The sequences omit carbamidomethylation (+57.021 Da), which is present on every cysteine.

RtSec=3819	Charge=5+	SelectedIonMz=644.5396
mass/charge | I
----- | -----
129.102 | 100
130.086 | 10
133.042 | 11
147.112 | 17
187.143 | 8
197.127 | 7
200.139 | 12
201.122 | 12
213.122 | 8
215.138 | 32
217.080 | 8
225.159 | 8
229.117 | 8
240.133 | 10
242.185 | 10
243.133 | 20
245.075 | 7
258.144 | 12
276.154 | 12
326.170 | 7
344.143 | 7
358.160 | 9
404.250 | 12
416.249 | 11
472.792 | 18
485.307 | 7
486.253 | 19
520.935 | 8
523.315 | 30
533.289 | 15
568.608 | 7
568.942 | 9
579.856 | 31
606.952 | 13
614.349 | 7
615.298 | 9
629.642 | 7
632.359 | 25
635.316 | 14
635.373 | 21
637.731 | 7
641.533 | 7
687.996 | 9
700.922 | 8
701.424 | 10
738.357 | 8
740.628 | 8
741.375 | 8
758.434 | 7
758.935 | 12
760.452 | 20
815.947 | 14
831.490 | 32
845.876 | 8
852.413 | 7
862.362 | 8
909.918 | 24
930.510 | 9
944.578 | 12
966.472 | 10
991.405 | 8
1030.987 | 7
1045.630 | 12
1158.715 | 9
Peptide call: KLEDECSELKKDIDDLELTLAKVEKEK - 99%
Precursor error: -0.7 ppm | Explained intensity: 88% | Stretches of unproven order: K1-L2, E3-D4, C6-S7, L9-D12
Ion assignments: 147.112 = y1; 276.154 = y2; 404.250 = y3; 533.289 = y4; 632.359 = y5; 760.452 = y6; 831.490 = y7; 416.249 = y7++; 944.578 = y8; 472.792 = y8++; 1045.630 = y9; 523.315 = y9++; 1158.715 = y10; 579.856 = y10++; 700.922 = y12++; 758.434 = y13++; 815.947 = y14++; 242.185 = b2; 486.253 = b4; 615.298 = b5; 862.362 = b7; 991.405 = b8; 738.357 = b12++; 852.413 = b14++; 568.608 = b14+++; 909.918 = b15++; 606.952 = b15+++; 966.472 = b16++; 1030.987 = b17++; 129.102 = y1-H2O; 130.086 = y1-NH3; 258.144 = y2-H2O; 614.349 = y5-H2O; 635.373 = y11-H2O++; 225.159 = b2-NH3; 187.143 = LT-CO internal; 197.127 = LT-H2O internal; 200.139 = AK internal; 201.122 = DI-CO internal; 215.138 = LT internal; 217.080 = SE internal; 229.117 = DI internal; 243.133 = LE internal; 245.075 = ED internal; 344.143 = DID internal; 358.160 = LED internal; 485.307 = LKKD internal; 133.042 = C(cam) immonium; 568.942 = b14+++ isotope; 701.424 = y12++ isotope; 758.935 = y13++ isotope

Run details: The sample is from Homo sapiens. Conditions of this sample: clinical group: histologically normal; time: fetal; material: heart; extract: basic reversed-phase peptide fractionation; method: basic reversed-phase fractionation, LTQ Orbitrap Elite; fraction: 26. Enzymatic digestion was performed using trypsin. The technique used to fragment the peptides was HCD.